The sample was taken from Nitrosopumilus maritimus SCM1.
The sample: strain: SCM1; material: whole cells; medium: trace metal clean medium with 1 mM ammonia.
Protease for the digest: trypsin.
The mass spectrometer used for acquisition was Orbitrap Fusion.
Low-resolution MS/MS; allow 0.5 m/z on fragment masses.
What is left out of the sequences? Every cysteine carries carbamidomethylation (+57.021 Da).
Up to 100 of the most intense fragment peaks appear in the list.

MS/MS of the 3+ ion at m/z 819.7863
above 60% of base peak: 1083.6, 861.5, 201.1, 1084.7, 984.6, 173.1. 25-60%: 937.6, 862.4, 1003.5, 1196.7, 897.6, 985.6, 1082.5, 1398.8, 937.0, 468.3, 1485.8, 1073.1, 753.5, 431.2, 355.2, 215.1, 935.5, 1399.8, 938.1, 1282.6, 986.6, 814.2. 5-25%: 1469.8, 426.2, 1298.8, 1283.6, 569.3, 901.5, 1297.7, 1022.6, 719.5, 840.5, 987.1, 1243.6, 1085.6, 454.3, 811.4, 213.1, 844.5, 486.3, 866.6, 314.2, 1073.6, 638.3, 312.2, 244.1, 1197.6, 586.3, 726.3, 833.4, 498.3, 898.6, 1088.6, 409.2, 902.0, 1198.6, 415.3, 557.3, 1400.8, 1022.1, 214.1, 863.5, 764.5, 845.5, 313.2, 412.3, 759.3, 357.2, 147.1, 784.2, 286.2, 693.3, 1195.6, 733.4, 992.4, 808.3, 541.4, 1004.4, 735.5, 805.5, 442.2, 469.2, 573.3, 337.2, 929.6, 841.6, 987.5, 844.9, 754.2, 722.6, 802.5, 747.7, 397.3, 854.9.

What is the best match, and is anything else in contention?
SLLTAVANSMATTIVSGGHLTTALK
How sure: 99%
Competing matches: none found

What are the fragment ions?
* 147.1 = y1+
* 173.1 = a2+
* 201.1 = b2+
* 286.2 = a3+
* 314.2 = b3+
* 397.3 = b4-H2O+
* 415.3 = b4+
* 468.3 = b5-H2O+
* 469.2 = b5-H2O+ M+1
* 486.3 = b5+
* 735.5 = y15++
* 753.5 = y23+++ or b8-NH3+
* 840.5 = y8+
* 841.6 = y8+ M+1
* 844.5 = y17++
* 897.6 = y9+
* 898.6 = y9+ M+1
* 901.5 = y18++
* 937.0 = y19++
* 984.6 = y10+
* 985.6 = y10+ M+1
* 1022.1 = y21++
* 1083.6 = y11+
* 1084.7 = y11+ M+1
* 1196.7 = y12+
* 1197.6 = y12+ M+1
* 1297.7 = y13+
* 1298.8 = y13+ M+1
* 1398.8 = y14+
* 1399.8 = y14+ M+1
* 1469.8 = y15+

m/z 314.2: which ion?
That's b3+ at m/z 314.2, in other words the first 3 residues (SLL), charge 1+.

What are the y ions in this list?
y1, y8, y9, y10, y11, y12, y13, y14, y15, y17, y18, y19 and y21.